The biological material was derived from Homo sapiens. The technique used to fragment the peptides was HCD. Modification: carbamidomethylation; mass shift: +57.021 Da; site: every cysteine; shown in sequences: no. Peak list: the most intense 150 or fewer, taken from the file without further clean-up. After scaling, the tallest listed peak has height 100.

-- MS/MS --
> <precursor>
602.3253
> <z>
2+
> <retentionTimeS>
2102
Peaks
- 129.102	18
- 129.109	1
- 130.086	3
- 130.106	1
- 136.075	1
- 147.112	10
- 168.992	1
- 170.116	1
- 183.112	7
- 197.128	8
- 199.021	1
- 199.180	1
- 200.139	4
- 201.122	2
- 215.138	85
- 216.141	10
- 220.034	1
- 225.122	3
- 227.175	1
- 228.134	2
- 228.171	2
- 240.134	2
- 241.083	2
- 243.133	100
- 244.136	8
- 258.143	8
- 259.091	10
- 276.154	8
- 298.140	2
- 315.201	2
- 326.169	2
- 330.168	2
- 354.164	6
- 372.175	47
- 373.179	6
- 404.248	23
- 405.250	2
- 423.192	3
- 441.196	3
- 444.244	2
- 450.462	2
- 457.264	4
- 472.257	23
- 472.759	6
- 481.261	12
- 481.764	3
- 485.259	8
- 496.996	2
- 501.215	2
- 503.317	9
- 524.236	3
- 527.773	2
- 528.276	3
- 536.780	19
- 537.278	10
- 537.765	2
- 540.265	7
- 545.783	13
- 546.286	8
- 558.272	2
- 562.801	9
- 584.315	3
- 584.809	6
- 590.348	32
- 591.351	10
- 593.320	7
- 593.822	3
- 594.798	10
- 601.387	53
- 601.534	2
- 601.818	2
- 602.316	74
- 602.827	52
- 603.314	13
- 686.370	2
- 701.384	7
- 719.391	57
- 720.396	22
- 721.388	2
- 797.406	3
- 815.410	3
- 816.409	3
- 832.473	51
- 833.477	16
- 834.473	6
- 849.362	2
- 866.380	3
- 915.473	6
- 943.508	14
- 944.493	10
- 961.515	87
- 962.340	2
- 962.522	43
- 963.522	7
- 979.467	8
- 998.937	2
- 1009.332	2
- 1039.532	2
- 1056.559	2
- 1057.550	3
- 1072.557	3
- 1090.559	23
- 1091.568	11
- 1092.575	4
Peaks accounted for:
m/z 147.112: y1 +K
m/z 276.154: y2 +E
m/z 404.248: y3 +K
m/z 503.317: y4 +V
m/z 590.348: y5 +S
m/z 719.391: y6 +E
m/z 832.473: y7 +I
m/z 961.515: y8 +E
m/z 481.261: y8^2
m/z 1090.559: y9 +E
m/z 545.783: y9^2
m/z 243.133: b2 +LE
m/z 372.175: b3 +E
m/z 485.259: b4 +I
m/z 129.102: y1-H2O
m/z 130.086: y1-NH3
m/z 258.143: y2-H2O
m/z 701.384: y6-H2O
m/z 943.508: y8-H2O
m/z 944.493: y8-NH3
m/z 472.257: y8-H2O^2
m/z 1072.557: y9-H2O
m/z 536.780: y9-H2O^2
m/z 225.122: b2-H2O
m/z 354.164: b3-H2O
m/z 1039.532: b9-H2O
m/z 215.138: a2
m/z 457.264: a4
m/z 593.320: p-H2O^2
m/z 228.171: internal-VK
m/z 241.083: internal-EE-H2O
m/z 259.091: internal-EE
m/z 315.201: internal-SVK
m/z 330.168: internal-IES
m/z 444.244: internal-ESVK
m/z 501.215: internal-EEIE
m/z 130.106: y1-H2O isotope
m/z 216.141: a2 isotope
m/z 244.136: b2 isotope
m/z 373.179: b3 isotope
m/z 405.250: y3 isotope
m/z 472.759: y8-H2O^2 isotope
m/z 481.764: y8^2 isotope
m/z 537.278: y9-H2O^2 isotope
m/z 546.286: y9^2 isotope
m/z 591.351: y5 isotope
m/z 593.822: p-H2O^2 isotope
m/z 720.396: y6 isotope
m/z 833.477: y7 isotope
m/z 834.473: y7 2nd isotope
m/z 962.522: y8 isotope
m/z 963.522: y8 2nd isotope
m/z 1091.568: y9 isotope
m/z 1092.575: y9 2nd isotope
Plausible peptides: {"LEEIESVKEK": "99%"}
PTMs: none
Molecular formula: C52H90N12O20
Mass error: -2.8 ppm
Share of listed intensity explained: 73%
Precursor neutral mass: 1202.636 Da